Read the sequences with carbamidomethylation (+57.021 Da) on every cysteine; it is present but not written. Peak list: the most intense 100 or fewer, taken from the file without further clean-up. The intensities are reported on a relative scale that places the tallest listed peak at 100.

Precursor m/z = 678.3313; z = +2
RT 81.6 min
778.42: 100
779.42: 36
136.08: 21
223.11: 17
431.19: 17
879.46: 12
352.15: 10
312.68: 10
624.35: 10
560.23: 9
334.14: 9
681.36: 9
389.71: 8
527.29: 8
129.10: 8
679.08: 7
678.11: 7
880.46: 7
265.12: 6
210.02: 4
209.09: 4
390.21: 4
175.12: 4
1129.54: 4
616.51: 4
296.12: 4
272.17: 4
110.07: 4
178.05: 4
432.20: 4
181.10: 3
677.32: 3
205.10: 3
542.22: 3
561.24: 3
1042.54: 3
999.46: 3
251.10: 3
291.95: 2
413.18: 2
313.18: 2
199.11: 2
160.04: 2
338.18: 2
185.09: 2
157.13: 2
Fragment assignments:
- imm. Y, 136.08
- y1, 175.12
- internal-PS, 185.09
- a2, 199.11
- b2-18, 209.09
- internal-SY-28, 223.11
- internal-SY, 251.10
- internal-YT, 265.12
- y2, 272.17
- b3-18, 296.12
- y6^2+, 312.68
- y6^2+ iso1, 313.18
- internal-SYT-18, 334.14
- internal-SYT, 352.15
- y8^2+, 389.71
- y8^2+ iso1, 390.21
- y5, 527.29
- b5-18, 560.23
- b5-18 iso1, 561.24
- y6, 624.35
- y7, 681.36
- y8, 778.42
- y8 iso1, 779.42
- y9, 879.46
- y9 iso1, 880.46
- y10, 1042.54
- y11, 1129.54
Sequence: EPSYTPGPPSAPR
Match probability: 0.99
Mods: none
Monoisotopic mass: 1354.6517 Da
Error: -2.7 ppm
Share of listed intensity explained: 79%
Backbone bonds with an ion: 9 of 12
Observed mass: 1354.648 Da

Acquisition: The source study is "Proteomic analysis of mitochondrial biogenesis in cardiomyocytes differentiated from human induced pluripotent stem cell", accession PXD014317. Species in the dataset: Homo sapiens and Mus musculus. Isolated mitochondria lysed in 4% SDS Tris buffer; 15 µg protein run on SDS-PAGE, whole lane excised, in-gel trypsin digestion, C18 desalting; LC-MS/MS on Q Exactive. Sample conditions: material: heart; time: adult (90 days); extract: mitochondria-enriched protein extract. For digestion, trypsin was used. Spectrometer: Q Exactive.